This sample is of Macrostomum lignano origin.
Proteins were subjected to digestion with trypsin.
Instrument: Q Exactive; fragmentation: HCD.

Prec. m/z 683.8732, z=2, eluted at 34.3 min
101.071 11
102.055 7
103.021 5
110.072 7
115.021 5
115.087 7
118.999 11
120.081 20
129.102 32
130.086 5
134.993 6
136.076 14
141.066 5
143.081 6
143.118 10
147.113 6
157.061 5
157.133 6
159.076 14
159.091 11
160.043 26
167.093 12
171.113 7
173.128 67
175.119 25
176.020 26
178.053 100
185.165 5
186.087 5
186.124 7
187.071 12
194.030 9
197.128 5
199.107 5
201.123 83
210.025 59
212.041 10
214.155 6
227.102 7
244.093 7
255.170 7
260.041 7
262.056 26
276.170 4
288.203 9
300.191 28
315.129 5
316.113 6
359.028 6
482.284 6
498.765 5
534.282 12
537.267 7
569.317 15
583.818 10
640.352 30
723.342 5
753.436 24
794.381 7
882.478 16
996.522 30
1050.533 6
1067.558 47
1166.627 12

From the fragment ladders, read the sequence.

Precursor (2+) at m/z 683.8732: neutral mass 1365.732 Da.

y-ion ladder, read starting at the C-terminus, from H2O plus a proton (19.018):
y1 175.119: +156.101 = R
y2 288.203: +113.084 = L/I
y3 482.284: +194.081 = H(+57.02)
y4 569.317: +87.033 = S
y5 640.352: +71.035 = A
y6 753.436: +113.084 = L/I
y7 882.478: +129.042 = E
y8 996.522: +114.044 = N
y9 1067.558: +71.036 = A
y10 1166.627: +99.069 = V
Last y ion to MH+: 200.11 = tentatively L/I + S, or T + V, order unknown

b series | from N-terminus | start H+ (1.007):
b2 201.123: +200.116 = tentatively L/I + S, or T + V, order unknown
b3 300.191: +99.068 = V

The steps fix [gap 200.116]VANELASH[Carbamidomethyl]LR, where a mass stands for residues that they leave open. Any L could be I.

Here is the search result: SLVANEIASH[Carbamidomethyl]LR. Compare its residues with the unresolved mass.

200.116 = SL (calculated 200.116)
Its calculated mass is 1365.736 Da, and the precursor gives 1365.732.

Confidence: 90%
Fragment annotation: 102.055 -> immonium E | 110.072 -> immonium H | 141.066 -> internal-AS-H2O | 143.118 -> internal-VA-CO | 159.076 -> internal-AS | 171.113 -> internal-VA | 173.128 -> a2 | 175.119 -> y1 | 186.087 -> internal-AN | 201.123 -> b2 | 244.093 -> internal-NE | 288.203 -> y2 | 300.191 -> b3 | 315.129 -> internal-ANE | 482.284 -> y3 | 498.765 -> y8++ | 534.282 -> y9++ | 569.317 -> y4 | 583.818 -> y10++ | 640.352 -> y5 | 753.436 -> y6 | 882.478 -> y7 | 996.522 -> y8 | 1050.533 -> y9-NH3 | 1067.558 -> y9 | 1166.627 -> y10